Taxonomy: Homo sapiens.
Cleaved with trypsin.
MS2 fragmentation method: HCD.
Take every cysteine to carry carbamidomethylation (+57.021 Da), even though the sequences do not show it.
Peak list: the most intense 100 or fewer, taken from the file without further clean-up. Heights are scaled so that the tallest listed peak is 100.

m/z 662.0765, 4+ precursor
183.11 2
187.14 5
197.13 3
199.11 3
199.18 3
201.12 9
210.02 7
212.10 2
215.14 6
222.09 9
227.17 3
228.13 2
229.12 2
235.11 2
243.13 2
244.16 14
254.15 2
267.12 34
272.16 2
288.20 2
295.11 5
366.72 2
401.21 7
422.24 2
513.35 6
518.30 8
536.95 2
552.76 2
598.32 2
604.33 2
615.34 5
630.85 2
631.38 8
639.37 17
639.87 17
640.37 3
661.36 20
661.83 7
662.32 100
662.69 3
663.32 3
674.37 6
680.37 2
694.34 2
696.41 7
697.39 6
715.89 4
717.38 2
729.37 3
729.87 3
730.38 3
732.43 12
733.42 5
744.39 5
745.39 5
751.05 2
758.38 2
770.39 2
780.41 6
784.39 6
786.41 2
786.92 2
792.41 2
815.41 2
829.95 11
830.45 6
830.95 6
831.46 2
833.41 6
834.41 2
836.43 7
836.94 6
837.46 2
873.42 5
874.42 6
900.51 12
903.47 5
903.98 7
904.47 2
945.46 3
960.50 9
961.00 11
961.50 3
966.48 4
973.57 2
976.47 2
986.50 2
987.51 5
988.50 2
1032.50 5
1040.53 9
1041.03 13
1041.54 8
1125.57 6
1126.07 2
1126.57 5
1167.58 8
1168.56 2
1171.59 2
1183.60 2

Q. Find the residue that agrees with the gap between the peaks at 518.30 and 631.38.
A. The interval measures 113.08 and matches leucine or isoleucine (L/I), residue mass 113.08.

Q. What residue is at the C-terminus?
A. It is lysine (K).

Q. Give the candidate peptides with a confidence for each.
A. MYTGLCNFVERWDQLTLSQRK
P(correct): 0.99

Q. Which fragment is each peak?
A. 518.30 (y4), 631.38 (y5), 732.43 (y6), 366.72 (y6^2), 973.57 (y8), 715.89 (y11^2), 780.41 (y12^2), 829.95 (y13^2), 903.47 (y14^2), 960.50 (y15^2), 1040.53 (y16^2), 1125.57 (y18^2), 784.39 (y19^3), 295.11 (b2), 1167.58 (y19-NH3^2), 267.12 (a2), 254.15 (internal TGL-H2O), 272.16 (internal TGL), 830.45 (y13^2 isotope), 830.95 (y13^2 2nd isotope), 903.98 (y14^2 isotope), 961.00 (y15^2 isotope), 961.50 (y15^2 2nd isotope), 1041.03 (y16^2 isotope), 1041.54 (y16^2 2nd isotope), 1126.07 (y18^2 isotope), 1126.57 (y18^2 2nd isotope)

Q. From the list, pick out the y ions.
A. y4, y5, y6, y8, y11, y12, y13, y14, y15, y16, y18 and y19.

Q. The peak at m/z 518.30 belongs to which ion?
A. Peak at m/z 518.30, assigned y4: the last 4 residues (SQRK), charge 1+.